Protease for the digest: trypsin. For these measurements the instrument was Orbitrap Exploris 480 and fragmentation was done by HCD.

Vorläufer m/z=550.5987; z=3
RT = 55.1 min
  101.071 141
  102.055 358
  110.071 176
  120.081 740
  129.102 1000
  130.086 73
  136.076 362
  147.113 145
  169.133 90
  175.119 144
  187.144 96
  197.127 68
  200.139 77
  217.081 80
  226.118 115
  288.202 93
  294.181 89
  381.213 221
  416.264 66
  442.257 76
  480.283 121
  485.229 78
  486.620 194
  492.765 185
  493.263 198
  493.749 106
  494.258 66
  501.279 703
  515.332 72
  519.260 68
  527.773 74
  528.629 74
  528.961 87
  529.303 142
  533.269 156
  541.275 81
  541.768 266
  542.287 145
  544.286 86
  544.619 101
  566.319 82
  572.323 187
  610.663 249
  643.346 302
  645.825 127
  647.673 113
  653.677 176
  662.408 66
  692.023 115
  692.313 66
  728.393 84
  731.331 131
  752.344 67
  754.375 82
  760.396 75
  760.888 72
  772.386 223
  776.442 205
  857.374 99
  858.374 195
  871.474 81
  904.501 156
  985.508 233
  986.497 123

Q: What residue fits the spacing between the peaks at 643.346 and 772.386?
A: Gap 129.040: glutamate (E), residue mass 129.043.

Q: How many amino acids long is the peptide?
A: 14 amino acid residues.

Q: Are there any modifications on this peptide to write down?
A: Negative.

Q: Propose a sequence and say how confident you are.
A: AKSQSDNFEYVSFK
Estimated confidence: secure
Alternative assignments: none

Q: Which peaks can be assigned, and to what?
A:
y1-H2O 129.102
immonium F 120.081
immonium Y 136.076
immonium E 102.055
y5 643.346
y6 772.386
y3 381.213
y1 147.113
immonium Q 101.071
b7 731.331
y4 480.283
y2 294.181
y6-H2O 754.375
b2 200.139
y1-NH3 130.086
b13²⁺ 752.344

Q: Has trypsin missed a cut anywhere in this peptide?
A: 1, namely after K2.

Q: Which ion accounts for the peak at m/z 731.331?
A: That peak, m/z 731.331, is b7: the first 7 residues (AKSQSDN), charge 1+.